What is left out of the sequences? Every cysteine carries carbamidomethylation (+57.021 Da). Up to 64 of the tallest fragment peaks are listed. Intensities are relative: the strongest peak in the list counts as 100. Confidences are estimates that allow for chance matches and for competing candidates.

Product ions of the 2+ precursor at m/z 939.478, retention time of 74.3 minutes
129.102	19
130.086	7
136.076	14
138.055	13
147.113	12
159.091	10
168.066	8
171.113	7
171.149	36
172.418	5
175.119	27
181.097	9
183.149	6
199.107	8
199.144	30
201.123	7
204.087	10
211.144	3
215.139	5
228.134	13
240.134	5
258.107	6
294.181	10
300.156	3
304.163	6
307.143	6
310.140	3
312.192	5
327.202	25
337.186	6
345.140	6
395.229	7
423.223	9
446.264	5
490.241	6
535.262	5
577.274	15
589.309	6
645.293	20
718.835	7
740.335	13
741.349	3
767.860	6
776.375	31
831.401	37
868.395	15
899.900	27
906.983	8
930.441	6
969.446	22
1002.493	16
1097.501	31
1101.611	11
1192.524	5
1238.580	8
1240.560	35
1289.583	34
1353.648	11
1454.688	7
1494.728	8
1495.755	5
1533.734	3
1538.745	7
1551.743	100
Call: VVQPTLE(+14.02)QTQYSWER [0.90]
Explained intensity: 62% | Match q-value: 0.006 | Protein match: Diamine oxidase [copper-containing] (AOC1, P19801) | Residues: 549-563 | Organism: Homo sapiens
Peak annotations: imm(Y) 136.076, imm(W) 159.091, PT-CO internal 171.113, a2+ 171.149, y1+ 175.119, PT-H2O internal 181.097, PT internal 199.107, b2+ 199.144, TL internal 215.139, VQ internal 228.134, PTL-H2O internal 294.181, y2+ 304.163, PTL internal 312.192, b3+ 327.202, y3+ 490.241, y4+ 577.274, y5+ 740.335, y12-NH3++ 767.860, y12++ 776.375, y13-H2O++ 831.401, y6+ 868.395, y7+ 969.446, y8+ 1097.501, y9+ 1240.560, y10+ 1353.648, y11+ 1454.688, y12-H2O+ 1533.734, y12+ 1551.743

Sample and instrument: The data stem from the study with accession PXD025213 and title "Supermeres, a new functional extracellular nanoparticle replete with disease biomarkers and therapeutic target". In terms of species, the sample is from Homo sapiens. Proteins were subjected to digestion with trypsin. Instrument and fragmentation method: Q Exactive Plus, HCD.